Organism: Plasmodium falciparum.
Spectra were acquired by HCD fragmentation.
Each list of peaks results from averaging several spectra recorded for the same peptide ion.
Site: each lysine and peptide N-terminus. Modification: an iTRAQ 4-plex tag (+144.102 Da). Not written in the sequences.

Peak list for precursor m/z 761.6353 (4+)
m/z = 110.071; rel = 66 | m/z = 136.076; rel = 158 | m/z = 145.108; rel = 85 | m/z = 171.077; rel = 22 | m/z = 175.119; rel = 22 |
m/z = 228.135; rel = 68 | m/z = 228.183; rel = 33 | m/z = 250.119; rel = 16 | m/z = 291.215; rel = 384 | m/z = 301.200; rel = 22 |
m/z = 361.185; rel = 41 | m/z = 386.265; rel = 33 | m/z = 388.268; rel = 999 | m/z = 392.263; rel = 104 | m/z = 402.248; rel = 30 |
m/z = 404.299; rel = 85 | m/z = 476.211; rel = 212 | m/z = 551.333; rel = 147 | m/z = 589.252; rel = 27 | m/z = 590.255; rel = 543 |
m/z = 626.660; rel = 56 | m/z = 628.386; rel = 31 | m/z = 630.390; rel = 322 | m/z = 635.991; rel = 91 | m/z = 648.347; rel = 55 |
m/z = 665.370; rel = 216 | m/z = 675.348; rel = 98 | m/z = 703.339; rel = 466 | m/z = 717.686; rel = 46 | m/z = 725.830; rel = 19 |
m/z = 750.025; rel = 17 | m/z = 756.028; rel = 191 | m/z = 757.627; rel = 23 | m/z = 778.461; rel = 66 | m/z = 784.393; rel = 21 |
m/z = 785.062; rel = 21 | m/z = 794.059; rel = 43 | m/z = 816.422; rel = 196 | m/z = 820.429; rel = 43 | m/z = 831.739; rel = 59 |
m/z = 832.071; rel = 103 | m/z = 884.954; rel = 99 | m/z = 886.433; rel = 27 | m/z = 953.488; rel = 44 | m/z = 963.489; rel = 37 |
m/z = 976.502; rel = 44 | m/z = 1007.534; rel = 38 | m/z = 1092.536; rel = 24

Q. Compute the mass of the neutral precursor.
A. 3042.512 Da, where the mass equals 4 times (m/z − 1.00728).

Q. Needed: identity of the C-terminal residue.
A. K, lysine.

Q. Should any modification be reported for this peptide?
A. None to report.

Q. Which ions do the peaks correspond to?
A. y1 +K = 291.215 | y2 +P = 388.268 | y3 +Y = 551.333 | y4 +N = 665.370 | y5 +I = 778.461 | y7 +ND = 1007.534 | y13^2+ = 976.502 | b2 +TD = 361.185 | b3 +D = 476.211 | b4 +N = 590.255 | b5 +I = 703.339 | b6 +I = 816.422 | b7 +F = 963.489 | b8 +E = 1092.536 | b11^2+ +FQK = 820.429 | b12^2+ +E = 884.954 | b13^2+ +H = 953.488 | b13^3+ = 635.991 | b15^3+ +MN = 717.686 | b16^3+ +D = 756.028 | b18^3+ +IN = 831.739 | y4-NH3 = 648.347 | a5 = 675.348 | internal NI = 228.135 | internal KE = 402.248 | H immonium = 110.071 | Y immonium = 136.076 | cleaved tag = 145.108 | b18^3+ M+1 = 832.071

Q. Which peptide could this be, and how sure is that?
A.
- TDDNIIFEFQKEHMNDINYPK - firm, 99%

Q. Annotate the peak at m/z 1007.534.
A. The ion y7 accounts for m/z 1007.534: the last 7 residues (NDINYPK), charge 1+.

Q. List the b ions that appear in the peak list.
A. b2, b3, b4, b5, b6, b7, b8, b11, b12, b13, b15, b16 and b18.

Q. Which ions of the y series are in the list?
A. y1, y2, y3, y4, y5, y7 and y13.